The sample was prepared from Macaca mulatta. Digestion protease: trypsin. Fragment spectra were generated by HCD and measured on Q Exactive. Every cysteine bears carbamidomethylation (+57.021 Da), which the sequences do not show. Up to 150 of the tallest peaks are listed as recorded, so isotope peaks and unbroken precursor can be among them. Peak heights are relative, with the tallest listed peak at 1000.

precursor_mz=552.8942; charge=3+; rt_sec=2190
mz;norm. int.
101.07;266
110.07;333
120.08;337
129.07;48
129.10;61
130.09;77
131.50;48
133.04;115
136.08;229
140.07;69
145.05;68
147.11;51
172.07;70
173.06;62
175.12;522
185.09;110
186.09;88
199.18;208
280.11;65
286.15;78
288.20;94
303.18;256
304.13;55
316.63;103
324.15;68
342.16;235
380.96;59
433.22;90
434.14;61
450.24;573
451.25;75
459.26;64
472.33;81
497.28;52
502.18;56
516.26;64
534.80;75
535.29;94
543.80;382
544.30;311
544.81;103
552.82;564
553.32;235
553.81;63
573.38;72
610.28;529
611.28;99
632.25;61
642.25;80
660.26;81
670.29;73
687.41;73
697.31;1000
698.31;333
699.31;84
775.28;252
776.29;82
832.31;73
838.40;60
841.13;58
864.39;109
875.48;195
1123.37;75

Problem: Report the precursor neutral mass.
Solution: Mass (neutral) 1655.661 Da, computed as (m/z − 1.00728) × 3.

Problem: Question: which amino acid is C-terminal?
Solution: The residue is arginine (R).

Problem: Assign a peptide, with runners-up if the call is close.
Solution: GFHCSADGQSCFQR - 99%

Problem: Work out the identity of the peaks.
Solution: 175.12 y1, 303.18 y2, 450.24 y3, 610.28 y4, 697.31 y5, 342.16 b3, 502.18 b4, 660.26 b6, 775.28 b7, 832.31 b8, 286.15 y2-NH3, 433.22 y3-NH3, 324.15 b3-H2O, 642.25 b6-H2O, 173.06 DG internal, 186.09 GQ internal, 101.07 imm Q, 110.07 imm H, 120.08 imm F, 133.04 imm C(cam), 451.25 y3 M+1, 611.28 y4 M+1, 698.31 y5 M+1, 699.31 y5 M+2, 776.29 b7 M+1

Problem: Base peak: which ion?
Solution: The m/z 697.31 peak is y5, meaning the last 5 residues (SCFQR), charge 1+.